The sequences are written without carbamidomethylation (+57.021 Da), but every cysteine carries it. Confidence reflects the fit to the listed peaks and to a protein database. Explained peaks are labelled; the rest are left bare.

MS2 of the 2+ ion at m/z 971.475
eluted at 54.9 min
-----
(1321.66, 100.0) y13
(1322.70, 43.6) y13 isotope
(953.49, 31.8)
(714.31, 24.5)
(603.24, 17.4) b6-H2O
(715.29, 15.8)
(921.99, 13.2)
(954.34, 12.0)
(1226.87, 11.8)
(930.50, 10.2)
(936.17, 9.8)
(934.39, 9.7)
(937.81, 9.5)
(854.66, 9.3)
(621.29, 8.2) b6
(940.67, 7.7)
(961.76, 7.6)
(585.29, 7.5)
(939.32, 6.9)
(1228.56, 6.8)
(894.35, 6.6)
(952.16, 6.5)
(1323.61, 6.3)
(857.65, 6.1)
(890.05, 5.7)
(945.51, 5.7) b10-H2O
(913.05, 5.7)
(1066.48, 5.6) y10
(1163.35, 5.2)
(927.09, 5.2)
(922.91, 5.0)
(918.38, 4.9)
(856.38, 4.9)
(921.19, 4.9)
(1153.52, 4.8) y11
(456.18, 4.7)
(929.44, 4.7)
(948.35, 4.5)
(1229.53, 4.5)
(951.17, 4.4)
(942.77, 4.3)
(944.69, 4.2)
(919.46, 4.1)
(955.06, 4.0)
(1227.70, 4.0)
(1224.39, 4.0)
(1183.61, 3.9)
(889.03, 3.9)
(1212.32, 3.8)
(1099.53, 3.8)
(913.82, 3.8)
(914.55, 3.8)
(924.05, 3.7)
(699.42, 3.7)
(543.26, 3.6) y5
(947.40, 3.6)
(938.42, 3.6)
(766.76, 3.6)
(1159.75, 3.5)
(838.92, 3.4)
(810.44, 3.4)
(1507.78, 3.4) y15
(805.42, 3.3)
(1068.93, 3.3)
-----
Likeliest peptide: TEGFSVPASSTYTAVEAPK [99%]
Mods: none | Monoisotopic mass: 1940.9367 Da | Matched intensity: 34% | Backbone bonds with an ion: 5 of 18

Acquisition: Only two runs are present: one labelled as a control and one labelled 'PDSSalt', probably a salt treatment or a different sample type. Enzymatic digestion was performed using trypsin. The technique used to fragment the peptides was CID. Low-resolution MS/MS; allow 0.5 m/z on fragment masses.